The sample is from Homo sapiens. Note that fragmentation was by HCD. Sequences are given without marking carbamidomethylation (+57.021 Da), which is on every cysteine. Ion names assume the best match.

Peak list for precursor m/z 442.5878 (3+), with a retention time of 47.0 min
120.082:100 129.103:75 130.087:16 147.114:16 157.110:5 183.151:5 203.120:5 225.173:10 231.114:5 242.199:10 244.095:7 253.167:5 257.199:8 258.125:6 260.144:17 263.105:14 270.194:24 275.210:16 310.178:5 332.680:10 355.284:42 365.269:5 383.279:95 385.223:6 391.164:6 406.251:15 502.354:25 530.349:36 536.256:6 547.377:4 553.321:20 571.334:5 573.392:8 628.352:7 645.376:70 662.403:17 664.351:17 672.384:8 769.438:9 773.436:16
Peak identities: 147.114 y1 +K; 275.210 y2 +K; 406.251 y3 +M; 553.321 y4 +F; 270.194 b2 +RL; 383.279 b3 +L; 530.349 b4 +F; 645.376 b5 +D; 773.436 b6 +Q; 129.103 y1-H2O; 130.087 y1-NH3; 257.199 y2-H2O; 664.351 y5-NH3; 332.680 y5-NH3++; 253.167 b2-NH3; 365.269 b3-H2O; 628.352 b5-NH3; 242.199 a2; 355.284 a3; 502.354 a4; 244.095 internal-DQ; 260.144 internal-MK; 263.105 internal-FD; 391.164 internal-FDQ; 120.082 F immonium
Putative IDs:
1. RLLFDQFMKK (0.99)
Chemical formula: C62H100N16O14S; Mass error: +6.8 ppm; Explained intensity: 87%; Bonds covered: 8 of 9; Protein's organism: Homo sapiens